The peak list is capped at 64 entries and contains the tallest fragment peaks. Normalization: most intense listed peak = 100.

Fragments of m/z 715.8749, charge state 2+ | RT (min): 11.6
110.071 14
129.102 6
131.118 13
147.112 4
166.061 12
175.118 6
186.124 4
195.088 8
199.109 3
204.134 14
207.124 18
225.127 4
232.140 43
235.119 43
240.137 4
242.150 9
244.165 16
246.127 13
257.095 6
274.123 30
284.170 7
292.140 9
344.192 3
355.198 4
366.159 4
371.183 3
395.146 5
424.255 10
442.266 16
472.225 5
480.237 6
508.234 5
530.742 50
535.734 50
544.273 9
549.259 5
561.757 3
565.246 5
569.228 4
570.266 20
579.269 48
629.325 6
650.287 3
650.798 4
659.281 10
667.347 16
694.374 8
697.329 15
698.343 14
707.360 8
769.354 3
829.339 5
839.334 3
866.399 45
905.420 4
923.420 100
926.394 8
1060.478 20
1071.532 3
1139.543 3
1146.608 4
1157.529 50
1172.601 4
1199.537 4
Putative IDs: no confident match

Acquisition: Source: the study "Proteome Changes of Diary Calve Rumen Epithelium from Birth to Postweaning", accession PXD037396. The biological source of the sample is Bos taurus. Experimental condition: strain: Holstein; material: rumen epithelium. Digestion enzyme: trypsin. Fragmentation was carried out by HCD, with Q Exactive HF as the instrument.